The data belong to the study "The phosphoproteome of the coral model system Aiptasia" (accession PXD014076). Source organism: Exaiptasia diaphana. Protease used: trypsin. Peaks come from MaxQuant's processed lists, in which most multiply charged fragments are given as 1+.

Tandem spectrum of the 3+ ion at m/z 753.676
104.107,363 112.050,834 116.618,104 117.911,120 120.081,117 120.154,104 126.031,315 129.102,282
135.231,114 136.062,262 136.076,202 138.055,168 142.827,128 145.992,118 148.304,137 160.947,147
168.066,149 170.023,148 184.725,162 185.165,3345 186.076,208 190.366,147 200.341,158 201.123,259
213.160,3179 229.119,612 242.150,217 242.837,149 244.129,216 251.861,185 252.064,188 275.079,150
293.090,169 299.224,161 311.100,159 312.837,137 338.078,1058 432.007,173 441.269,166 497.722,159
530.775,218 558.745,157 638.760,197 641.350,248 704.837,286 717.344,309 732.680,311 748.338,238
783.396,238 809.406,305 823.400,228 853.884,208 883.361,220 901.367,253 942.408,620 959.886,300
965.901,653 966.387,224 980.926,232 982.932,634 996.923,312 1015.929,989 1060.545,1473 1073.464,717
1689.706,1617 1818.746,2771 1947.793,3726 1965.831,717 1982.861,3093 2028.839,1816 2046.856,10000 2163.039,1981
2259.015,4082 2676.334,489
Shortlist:
1. LVVEEAINDDNSVVTM(+15.99)SQNK + a calcium ion in place of two protons (+37.947 Da) (site open) | 0.40
Measured neutral mass: 2258.006 Da
Explained peaks:
129.102: y1-18
185.165: a2
201.123: VT internal
213.160: b2
229.119: VE internal
244.129: y2-17
441.269: b4
638.760: y11(2+)
641.350: b6
823.400: y7
901.367: y16-17(2+)
1073.464: y19(2+)
1689.706: y15
1818.746: y16
1947.793: y17
1982.861: y18-64
2028.839: y18-18
2046.856: y18
2259.015: precursor